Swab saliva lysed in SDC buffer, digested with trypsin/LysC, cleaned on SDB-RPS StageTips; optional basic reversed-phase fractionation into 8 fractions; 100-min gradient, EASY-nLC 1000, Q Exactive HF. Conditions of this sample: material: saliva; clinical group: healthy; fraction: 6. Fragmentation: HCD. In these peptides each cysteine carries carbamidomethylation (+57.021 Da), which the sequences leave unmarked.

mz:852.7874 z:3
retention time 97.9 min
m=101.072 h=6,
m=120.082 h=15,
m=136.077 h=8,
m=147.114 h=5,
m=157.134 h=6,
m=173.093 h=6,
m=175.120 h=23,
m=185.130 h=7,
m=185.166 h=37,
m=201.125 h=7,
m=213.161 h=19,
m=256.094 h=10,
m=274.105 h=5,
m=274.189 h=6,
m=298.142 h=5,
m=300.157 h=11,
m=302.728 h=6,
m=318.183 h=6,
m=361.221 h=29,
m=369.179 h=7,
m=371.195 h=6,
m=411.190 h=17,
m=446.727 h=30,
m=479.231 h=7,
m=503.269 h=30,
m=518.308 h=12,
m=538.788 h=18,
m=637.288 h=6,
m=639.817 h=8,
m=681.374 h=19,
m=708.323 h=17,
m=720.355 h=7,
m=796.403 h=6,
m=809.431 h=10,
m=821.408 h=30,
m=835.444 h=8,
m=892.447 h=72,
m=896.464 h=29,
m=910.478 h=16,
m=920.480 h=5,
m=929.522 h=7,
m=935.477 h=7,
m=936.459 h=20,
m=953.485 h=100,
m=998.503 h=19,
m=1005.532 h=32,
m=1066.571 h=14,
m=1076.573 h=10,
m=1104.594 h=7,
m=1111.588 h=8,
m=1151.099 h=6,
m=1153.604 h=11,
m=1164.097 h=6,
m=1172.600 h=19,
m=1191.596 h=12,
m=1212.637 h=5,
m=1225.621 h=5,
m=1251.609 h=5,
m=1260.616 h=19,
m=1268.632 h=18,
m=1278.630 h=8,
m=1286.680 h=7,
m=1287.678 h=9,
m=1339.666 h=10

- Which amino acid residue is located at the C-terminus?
  Arginine, R.

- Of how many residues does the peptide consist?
  The peptide has 24 residues.

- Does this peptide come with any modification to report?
  Yes. Modification list: citrullination on R21.

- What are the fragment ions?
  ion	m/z
y1 +R	175.12
y2 +V	274.19
y3 +S	361.22
y4 +R(cit)	518.31
y5 +Y	681.37
y6 +Q	809.43
y7 +S	896.46
y8 +G	953.49
y9 +L	1066.57
y10 +S	1153.60
y11 +D	1268.63
y12 +A	1339.67
y22^2	1172.60
b2 +VI	213.16
b9	920.48
b11 +LA	1104.59
y8-H2O	935.48
y8-NH3	936.46
y11-NH3	1251.61
y22-NH3^2	1164.10
a2	185.17
internal AL-CO	157.13
internal AL	185.13
internal SL	201.13
internal ADS-H2O	256.09
internal ADS	274.11
internal PEA	298.14
internal LAD	300.16
internal ALAD	371.20
internal PPTD	411.19
internal PPTDPE	637.29
immonium Q	101.07
immonium Y	136.08

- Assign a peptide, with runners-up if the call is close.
  VIPPTDPEALALADSLGSQYR(cit)SVR
Conf.: 0.99
Alternatives: n/a

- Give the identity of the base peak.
  At m/z 953.485 the ion is y8, which denotes the last 8 residues (GSQYRSVR), charge 1+.

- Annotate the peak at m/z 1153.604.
  m/z 1153.604 represents y10, namely the last 10 residues (SLGSQYRSVR), charge 1+.